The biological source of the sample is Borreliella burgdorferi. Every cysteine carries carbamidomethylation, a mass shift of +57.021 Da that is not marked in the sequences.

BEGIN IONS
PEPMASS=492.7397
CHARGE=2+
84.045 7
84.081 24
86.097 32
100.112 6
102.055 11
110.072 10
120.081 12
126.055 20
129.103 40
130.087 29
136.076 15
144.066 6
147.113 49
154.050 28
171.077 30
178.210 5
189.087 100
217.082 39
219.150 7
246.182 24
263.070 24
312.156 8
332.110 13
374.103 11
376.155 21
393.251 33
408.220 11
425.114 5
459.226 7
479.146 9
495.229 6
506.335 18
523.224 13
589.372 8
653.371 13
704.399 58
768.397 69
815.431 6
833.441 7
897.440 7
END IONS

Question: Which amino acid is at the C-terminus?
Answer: Lysine, symbol K.

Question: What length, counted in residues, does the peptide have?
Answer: The peptide is 8 residues long.

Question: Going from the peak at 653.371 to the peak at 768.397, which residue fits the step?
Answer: It works out to 115.026, which fits aspartate (D) (residue mass 115.027).

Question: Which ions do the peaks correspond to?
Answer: 84.045 E-H2O immonium, 84.081 K-NH3 immonium, 86.097 L/I immonium, 102.055 E immonium, 120.081 F immonium, 129.103 y1-H2O+, 130.087 y1-NH3+, 147.113 y1+, 189.087 a2+, 217.082 b2+, 246.182 y2+, 263.070 internal-DM(+15.99), 332.110 b3+, 376.155 internal-DM(+15.99)I, 393.251 y3+, 479.146 b4+, 506.335 y4+, 523.224 internal-DM(+15.99)IF, 589.372 y5-CH4SO+, 653.371 y5+, 704.399 y6-CH4SO+, 768.397 y6+, 833.441 y7-CH4SO+, 897.440 y7+

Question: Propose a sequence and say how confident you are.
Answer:
- SEDM(+15.99)IFVK [almost certain]

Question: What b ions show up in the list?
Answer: b2, b3 and b4.

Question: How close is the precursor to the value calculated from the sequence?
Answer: The m/z should be 492.7390 in theory, so the error is +1.5 ppm.